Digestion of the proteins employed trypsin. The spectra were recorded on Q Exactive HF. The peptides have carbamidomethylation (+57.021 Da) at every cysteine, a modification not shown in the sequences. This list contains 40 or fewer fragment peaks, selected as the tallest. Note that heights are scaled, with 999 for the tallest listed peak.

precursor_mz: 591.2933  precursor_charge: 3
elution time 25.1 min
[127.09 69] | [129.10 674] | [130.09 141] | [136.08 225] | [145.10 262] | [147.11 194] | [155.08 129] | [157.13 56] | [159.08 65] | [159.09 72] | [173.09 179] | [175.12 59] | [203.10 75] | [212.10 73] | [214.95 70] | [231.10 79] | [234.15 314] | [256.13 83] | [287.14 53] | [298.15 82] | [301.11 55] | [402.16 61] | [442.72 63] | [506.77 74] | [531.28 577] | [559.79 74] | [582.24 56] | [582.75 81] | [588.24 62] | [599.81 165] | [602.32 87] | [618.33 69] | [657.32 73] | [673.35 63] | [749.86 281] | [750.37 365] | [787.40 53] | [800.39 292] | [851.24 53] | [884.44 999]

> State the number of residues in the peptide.
Length: 17 residues.

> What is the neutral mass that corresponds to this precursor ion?
Computed: 1770.858 Da. Method: (m/z − 1.00728) × 3.

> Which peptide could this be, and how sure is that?
1) ATTGQDWKPNAAPAESK	very high, 99%

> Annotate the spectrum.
[(129.10, "y1-H2O"), (130.09, "y1-NH3"), (145.10, "a2"), (147.11, "y1"), (155.08, "b2-H2O"), (159.08, "int TG"), (159.09, "W immonium"), (173.09, "b2"), (203.10, "int TT"), (212.10, "int PN"), (234.15, "y2"), (256.13, "b3-H2O"), (287.14, "int TGQ"), (442.72, "y9²⁺"), (506.77, "y10²⁺"), (531.28, "y5"), (599.81, "y11²⁺"), (602.32, "y6"), (657.32, "y12²⁺"), (673.35, "y7"), (749.86, "y14²⁺"), (750.37, "y14²⁺ M+1"), (787.40, "y8"), (800.39, "y15²⁺"), (884.44, "y9")]